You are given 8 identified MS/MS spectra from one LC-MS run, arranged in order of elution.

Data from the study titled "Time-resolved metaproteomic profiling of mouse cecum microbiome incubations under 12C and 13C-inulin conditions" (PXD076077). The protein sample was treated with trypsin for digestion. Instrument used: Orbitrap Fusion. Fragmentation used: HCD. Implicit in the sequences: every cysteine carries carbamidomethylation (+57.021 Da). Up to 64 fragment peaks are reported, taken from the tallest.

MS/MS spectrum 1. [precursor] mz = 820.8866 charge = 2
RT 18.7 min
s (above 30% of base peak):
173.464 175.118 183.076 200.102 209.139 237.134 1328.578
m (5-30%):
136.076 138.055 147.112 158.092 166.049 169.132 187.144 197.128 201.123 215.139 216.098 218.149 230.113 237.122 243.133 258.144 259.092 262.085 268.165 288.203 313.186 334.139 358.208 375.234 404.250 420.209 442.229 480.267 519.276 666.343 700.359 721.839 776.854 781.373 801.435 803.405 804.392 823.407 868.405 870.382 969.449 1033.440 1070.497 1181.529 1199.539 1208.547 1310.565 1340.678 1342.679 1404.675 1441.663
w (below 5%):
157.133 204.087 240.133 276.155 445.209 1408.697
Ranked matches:
1. AQIEETTSDFDKEK (98%)
Calculated monoisotopic mass: 1639.7577 Da
Intensity explained: 46%
Fragment assignments: 147.112 = y1+, 276.155 = y2+, 404.250 = y3+, 519.276 = y4+, 666.343 = y5+, 781.373 = y6+, 868.405 = y7+, 969.449 = y8+, 1070.497 = y9+, 1199.539 = y10+, 1328.578 = y11+, 1441.663 = y12+, 200.102 = b2+, 313.186 = b3+, 442.229 = b4+, 258.144 = y2-H2O+, 1181.529 = y10-H2O+, 1310.565 = y11-H2O+, 776.854 = y13-NH3++, 183.076 = b2-NH3+, 215.139 = IE-CO internal, 243.133 = IE internal, 259.092 = EE internal

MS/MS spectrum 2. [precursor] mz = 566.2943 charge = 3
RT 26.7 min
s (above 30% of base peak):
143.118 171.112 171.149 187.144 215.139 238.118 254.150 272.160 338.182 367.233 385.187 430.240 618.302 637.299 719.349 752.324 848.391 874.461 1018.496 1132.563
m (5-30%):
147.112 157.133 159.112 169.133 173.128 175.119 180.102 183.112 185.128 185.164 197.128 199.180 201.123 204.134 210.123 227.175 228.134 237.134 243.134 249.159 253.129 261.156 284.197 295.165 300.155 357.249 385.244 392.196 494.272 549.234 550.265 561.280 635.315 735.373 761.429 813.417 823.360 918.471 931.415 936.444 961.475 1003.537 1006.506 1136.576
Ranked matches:
1. AGVTVHPVIADSGTMGGK (99%)
Calculated monoisotopic mass: 1695.8614 Da
Intensity explained: 30%
Fragment assignments: 147.112 = y1+, 204.134 = y2+, 261.156 = y3+, 392.196 = y4+, 550.265 = y6+, 637.299 = y7+, 752.324 = y8+, 823.360 = y9+, 936.444 = y10+, 1132.563 = y12+, 635.315 = y13++, 735.373 = y15++, 813.417 = y17++, 228.134 = b3+, 761.429 = b8+, 238.118 = y5-H2O++, 210.123 = b3-H2O+, 300.155 = IAD internal, 338.182 = TVH internal
Probably co-isolated: IGIETGMGPTR, charge 2, m/z 566.29; its peaks: 171.112 = b2+, 175.119 = y1+, 284.197 = b3+, 430.240 = y4+, 561.280 = y5+, 618.302 = y6+, 719.349 = y7+, 848.391 = y8+, 961.475 = y9+, 1018.496 = y10+

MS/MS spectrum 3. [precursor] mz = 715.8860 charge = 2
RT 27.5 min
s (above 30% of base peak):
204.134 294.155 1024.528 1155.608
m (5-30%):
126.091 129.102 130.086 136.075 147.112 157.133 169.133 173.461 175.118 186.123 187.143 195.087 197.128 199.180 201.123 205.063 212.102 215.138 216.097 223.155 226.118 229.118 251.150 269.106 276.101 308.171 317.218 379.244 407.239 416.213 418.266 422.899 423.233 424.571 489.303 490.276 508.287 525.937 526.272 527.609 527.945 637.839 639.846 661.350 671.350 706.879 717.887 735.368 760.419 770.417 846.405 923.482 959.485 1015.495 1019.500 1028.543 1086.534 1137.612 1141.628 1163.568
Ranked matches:
1. VGHLTYVGDATLGK (99%)
Calculated monoisotopic mass: 1429.7565 Da
Intensity explained: 55%
Fragment assignments: 147.112 = y1+, 204.134 = y2+, 317.218 = y3+, 418.266 = y4+, 489.303 = y5+, 661.350 = y7+, 760.419 = y8+, 923.482 = y9+, 1024.528 = y10+, 1137.612 = y11+, 637.839 = y12++, 294.155 = b3+, 407.239 = b4+, 508.287 = b5+, 671.350 = b6+, 770.417 = b7+, 130.086 = y1-NH3+, 186.123 = y2-H2O+, 490.276 = b5-H2O+, 129.102 = a2+, 379.244 = a4+, 706.879 = p-H2O++, 187.143 = LT-CO internal, 195.087 = GH internal, 197.128 = LT-H2O internal, 215.138 = LT internal, 223.155 = HL-CO internal, 251.150 = HL internal, 308.171 = GHL internal, 136.075 = imm Y

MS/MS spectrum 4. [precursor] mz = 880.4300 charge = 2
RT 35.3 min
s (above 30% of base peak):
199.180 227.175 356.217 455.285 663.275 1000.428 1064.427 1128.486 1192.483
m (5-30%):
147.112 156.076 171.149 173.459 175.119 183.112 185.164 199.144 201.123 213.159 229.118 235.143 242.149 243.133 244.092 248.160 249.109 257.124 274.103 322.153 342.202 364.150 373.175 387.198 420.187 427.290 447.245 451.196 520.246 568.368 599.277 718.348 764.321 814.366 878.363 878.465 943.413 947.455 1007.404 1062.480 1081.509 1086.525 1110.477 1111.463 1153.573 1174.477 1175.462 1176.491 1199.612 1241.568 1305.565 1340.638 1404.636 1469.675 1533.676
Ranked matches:
1. LIEVIQGENTPDEM[+15.9949]R (99%)
Calculated monoisotopic mass: 1758.8458 Da
Intensity explained: 76%
Fragment assignments: 175.119 = y1+, 322.153 = y2+, 451.196 = y3+, 663.275 = y5+, 764.321 = y6+, 878.363 = y7+, 1007.404 = y8+, 1064.427 = y9+, 1192.483 = y10+, 1305.565 = y11+, 1404.636 = y12+, 1533.676 = y13+, 227.175 = b2+, 356.217 = b3+, 455.285 = b4+, 568.368 = b5+, 387.198 = y3-CH4SO+, 599.277 = y5-CH4SO+, 814.366 = y7-CH4SO+, 943.413 = y8-CH4SO+, 1000.428 = y9-CH4SO+, 1128.486 = y10-CH4SO+, 1174.477 = y10-H2O+, 1175.462 = y10-NH3+, 1241.568 = y11-CH4SO+, 1340.638 = y12-CH4SO+, 1469.675 = y13-CH4SO+, 199.180 = a2+, 427.290 = a4+, 185.164 = VI-CO internal, 201.123 = EV-CO internal, 213.159 = VI internal, 229.118 = EV internal, 242.149 = IQ internal, 243.133 = IE internal, 244.092 = EN internal, 342.202 = IEV internal

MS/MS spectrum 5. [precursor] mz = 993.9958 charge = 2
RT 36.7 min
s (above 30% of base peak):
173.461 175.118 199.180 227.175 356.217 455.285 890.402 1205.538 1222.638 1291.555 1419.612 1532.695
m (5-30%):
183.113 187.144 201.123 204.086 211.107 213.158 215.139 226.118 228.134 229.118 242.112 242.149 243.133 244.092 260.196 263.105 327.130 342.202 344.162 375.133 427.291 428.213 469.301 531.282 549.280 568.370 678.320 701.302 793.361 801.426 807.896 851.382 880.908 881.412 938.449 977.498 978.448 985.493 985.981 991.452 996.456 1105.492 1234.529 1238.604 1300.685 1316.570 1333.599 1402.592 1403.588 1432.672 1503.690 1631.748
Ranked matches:
1. LIEVIQGENTPDEMRDK (99%)
Calculated monoisotopic mass: 1985.9728 Da
Intensity explained: 61%
Fragment assignments: 549.280 = y4+, 678.320 = y5+, 890.402 = y7+, 991.452 = y8+, 1105.492 = y9+, 1234.529 = y10+, 1291.555 = y11+, 1419.612 = y12+, 1532.695 = y13+, 880.908 = y15++, 227.175 = b2+, 356.217 = b3+, 455.285 = b4+, 568.370 = b5+, 1402.592 = y12-NH3+, 701.302 = y12-H2O++, 199.180 = a2+, 427.291 = a4+, 201.123 = EV-CO internal, 211.107 = EV-H2O internal, 213.158 = VI internal, 215.139 = IE-CO internal, 229.118 = EV internal, 242.149 = IQ internal, 243.133 = IE internal, 244.092 = EN internal, 342.202 = IEV internal, 428.213 = IQGE internal, 1403.588 = y12-NH3+ 13C

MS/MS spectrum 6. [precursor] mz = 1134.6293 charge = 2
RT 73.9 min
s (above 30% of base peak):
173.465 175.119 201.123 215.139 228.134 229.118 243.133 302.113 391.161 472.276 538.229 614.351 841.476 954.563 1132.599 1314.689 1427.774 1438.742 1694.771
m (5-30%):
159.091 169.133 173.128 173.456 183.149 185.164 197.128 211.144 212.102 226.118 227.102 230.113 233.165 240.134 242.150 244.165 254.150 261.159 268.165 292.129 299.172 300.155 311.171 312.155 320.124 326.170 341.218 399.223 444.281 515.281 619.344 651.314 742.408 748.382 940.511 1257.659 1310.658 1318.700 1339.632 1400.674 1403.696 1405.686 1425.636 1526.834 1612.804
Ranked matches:
1. SKGEIVQVIGPVVDVEFPLDK (90%)
Calculated monoisotopic mass: 2267.2413 Da
Intensity explained: 29%
Fragment assignments: 472.276 = y4+, 619.344 = y5+, 748.382 = y6+, 1257.659 = y11+, 1314.689 = y12+, 1427.774 = y13+, 1526.834 = y14+, 515.281 = b5+, 614.351 = b6+, 742.408 = b7+, 841.476 = b8+, 954.563 = b9+, 254.150 = GPV internal, 268.165 = IGP internal, 300.155 = GEI internal, 326.170 = PLD internal, 341.218 = IVQ internal, 399.223 = GEIV internal

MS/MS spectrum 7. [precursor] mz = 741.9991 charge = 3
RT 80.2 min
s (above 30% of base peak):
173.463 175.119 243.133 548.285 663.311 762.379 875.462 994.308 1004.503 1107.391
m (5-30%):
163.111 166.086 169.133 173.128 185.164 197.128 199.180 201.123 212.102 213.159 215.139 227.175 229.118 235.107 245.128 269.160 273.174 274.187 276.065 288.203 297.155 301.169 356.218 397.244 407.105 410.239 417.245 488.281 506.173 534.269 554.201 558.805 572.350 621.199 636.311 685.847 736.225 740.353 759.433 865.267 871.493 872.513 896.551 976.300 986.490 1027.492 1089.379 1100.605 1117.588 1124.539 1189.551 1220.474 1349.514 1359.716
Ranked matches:
1. CDMVDDEELLELVDMEIR (99%)
Calculated monoisotopic mass: 2222.9745 Da
Intensity explained: 65%
Fragment assignments: 175.119 = y1+, 288.203 = y2+, 417.245 = y3+, 548.285 = y4+, 663.311 = y5+, 762.379 = y6+, 875.462 = y7+, 1004.503 = y8+, 1117.588 = y9+, 1359.716 = y11+, 276.065 = b2+, 407.105 = b3+, 506.173 = b4+, 621.199 = b5+, 736.225 = b6+, 865.267 = b7+, 994.308 = b8+, 1107.391 = b9+, 1220.474 = b10+, 1349.514 = b11+, 986.490 = y8-H2O+, 976.300 = b8-H2O+, 1089.379 = b9-H2O+, 185.164 = LV-CO internal, 199.180 = LL-CO internal, 213.159 = LV internal, 215.139 = EL-CO internal, 227.175 = LL internal, 243.133 = EL internal, 356.218 = ELL internal

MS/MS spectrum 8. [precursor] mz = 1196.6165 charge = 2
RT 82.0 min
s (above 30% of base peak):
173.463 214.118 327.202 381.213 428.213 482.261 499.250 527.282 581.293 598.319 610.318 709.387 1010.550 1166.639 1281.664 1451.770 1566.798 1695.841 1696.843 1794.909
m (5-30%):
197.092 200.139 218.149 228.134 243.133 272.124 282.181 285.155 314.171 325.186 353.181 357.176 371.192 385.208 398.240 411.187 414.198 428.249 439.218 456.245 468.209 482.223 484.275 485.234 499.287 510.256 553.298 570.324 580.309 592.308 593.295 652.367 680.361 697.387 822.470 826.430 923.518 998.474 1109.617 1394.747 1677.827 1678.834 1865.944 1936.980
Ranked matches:
1. VNIEAAVEDGLDGVSTIVQTYAK (98%)
Calculated monoisotopic mass: 2391.2169 Da
Intensity explained: 87%
Fragment assignments: 218.149 = y2+, 381.213 = y3+, 482.261 = y4+, 610.318 = y5+, 709.387 = y6+, 822.470 = y7+, 923.518 = y8+, 1010.550 = y9+, 1109.617 = y10+, 1166.639 = y11+, 1281.664 = y12+, 1394.747 = y13+, 1451.770 = y14+, 1566.798 = y15+, 1695.841 = y16+, 1794.909 = y17+, 1865.944 = y18+, 1936.980 = y19+, 214.118 = b2+, 327.202 = b3+, 456.245 = b4+, 527.282 = b5+, 598.319 = b6+, 697.387 = b7+, 826.430 = b8+, 998.474 = b10+, 200.139 = y2-H2O+, 592.308 = y5-H2O+, 593.295 = y5-NH3+, 1677.827 = y16-H2O+, 197.092 = b2-NH3+, 439.218 = b4-NH3+, 510.256 = b5-NH3+, 580.309 = b6-H2O+, 581.293 = b6-NH3+, 680.361 = b7-NH3+, 428.249 = a4+, 499.287 = a5+, 570.324 = a6+, 228.134 = NI internal, 243.133 = IE internal, 272.124 = EAA internal, 314.171 = IEA internal, 357.176 = NIE internal, 371.192 = EAAV internal, 385.208 = IEAA internal, 428.213 = NIEA internal, 1678.834 = y16-H2O+ 13C, 1696.843 = y16+ 13C